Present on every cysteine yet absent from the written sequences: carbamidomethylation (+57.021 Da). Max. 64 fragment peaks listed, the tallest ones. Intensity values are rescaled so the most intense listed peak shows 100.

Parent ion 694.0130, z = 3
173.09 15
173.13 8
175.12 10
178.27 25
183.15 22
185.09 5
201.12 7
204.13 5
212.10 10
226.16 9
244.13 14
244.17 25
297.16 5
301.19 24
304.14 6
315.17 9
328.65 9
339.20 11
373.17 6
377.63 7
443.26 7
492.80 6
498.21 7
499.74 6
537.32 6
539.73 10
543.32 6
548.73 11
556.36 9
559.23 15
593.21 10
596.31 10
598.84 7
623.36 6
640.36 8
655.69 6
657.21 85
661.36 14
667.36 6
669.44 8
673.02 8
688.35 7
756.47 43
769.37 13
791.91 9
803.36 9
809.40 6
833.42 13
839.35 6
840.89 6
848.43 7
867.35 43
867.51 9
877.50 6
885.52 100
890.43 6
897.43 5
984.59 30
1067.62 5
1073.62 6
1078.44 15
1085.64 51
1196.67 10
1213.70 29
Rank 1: RM[Oxidation]S[Phospho]GEPIQTVESIRVPGK (99%)
Modifications: oxidation on M2 and phosphorylation on S3
Chemical formula: C84H147N26O31PS
Explained intensity: 74%
Bond coverage: 13 of 17
Order not fixed by the main ion series: R1-M2, S3-E5, G17-K18
Labelled peaks: y8 = 885.52; b5 = 657.21; y10 = 1085.64; b7 = 867.35; y7 = 756.47; y9 = 984.59; y11 = 1213.70; y3 = 301.19; b9-H2O = 1078.44; b5-H3PO4 = 559.23; p-H3PO4 3+ = 661.36; b7-H3PO4 = 769.37; b9 2+ = 548.73; internal PIQ = 339.20; b9-H2O 2+ = 539.73; b5-CH4SO = 593.21; y11-NH3 = 1196.67; y5 = 556.36; b14-H3PO4 2+ = 791.91; y8-H2O = 867.51; b7-CH4SO = 803.36; b6-H3PO4 2+ = 328.65; y6 = 669.44; internal TV-CO = 173.13; p-NH3 3+ = 688.35; b8 2+ = 498.21; y11-NH3 2+ = 598.84; internal TV = 201.12; y8 2+ = 443.26; b6 2+ = 377.63; y9 2+ = 492.80; b2 = 304.14; a7 = 839.35; y10 2+ = 543.32; b14 2+ = 840.89; b9-H3PO4 2+ = 499.74; b15 2+ = 890.43; b3-H3PO4 = 373.17; y2 = 204.13; b8-H3PO4 = 897.43; y10-H2O = 1067.62

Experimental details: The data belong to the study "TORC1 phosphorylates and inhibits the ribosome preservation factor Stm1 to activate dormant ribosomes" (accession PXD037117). The study covers Saccharomyces cerevisiae and Homo sapiens. Conditions of this sample: extract: phosphopeptides (Fe(III)-IMAC enrichment). Instrument: Orbitrap Fusion Lumos.